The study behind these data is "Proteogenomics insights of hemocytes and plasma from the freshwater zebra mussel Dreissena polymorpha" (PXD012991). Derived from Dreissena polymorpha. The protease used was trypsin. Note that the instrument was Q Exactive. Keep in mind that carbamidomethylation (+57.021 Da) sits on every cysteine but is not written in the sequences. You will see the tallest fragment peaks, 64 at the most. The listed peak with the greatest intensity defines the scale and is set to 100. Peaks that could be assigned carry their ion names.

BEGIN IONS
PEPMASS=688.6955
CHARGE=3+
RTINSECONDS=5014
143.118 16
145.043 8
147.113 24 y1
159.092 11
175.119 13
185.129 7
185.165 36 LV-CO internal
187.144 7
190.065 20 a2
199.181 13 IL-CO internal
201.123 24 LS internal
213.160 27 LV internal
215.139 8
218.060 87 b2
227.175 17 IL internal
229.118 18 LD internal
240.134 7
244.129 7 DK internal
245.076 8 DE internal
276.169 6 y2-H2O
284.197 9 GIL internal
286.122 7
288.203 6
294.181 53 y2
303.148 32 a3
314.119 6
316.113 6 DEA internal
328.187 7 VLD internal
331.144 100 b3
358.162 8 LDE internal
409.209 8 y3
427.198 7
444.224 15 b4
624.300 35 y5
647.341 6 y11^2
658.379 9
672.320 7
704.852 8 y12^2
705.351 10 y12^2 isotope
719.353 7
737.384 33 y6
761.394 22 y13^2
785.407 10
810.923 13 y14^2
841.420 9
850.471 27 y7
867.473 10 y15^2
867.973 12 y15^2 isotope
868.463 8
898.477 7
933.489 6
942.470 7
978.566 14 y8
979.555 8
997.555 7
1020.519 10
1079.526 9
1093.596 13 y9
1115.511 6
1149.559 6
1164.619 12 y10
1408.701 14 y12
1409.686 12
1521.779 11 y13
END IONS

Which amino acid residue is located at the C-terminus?
It is lysine (K).

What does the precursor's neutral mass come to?
Evaluating 3 × (m/z − 1.00728) gives 2063.065 Da.

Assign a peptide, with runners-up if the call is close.
CGILVLDEADKLLSQDFK
ID confidence: 0.99

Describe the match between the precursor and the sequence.
The calculated value is m/z 688.6942, and the resulting error is +1.8 ppm.

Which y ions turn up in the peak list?
y1, y2, y3, y5, y6, y7, y8, y9, y10, y11, y12, y13, y14 and y15.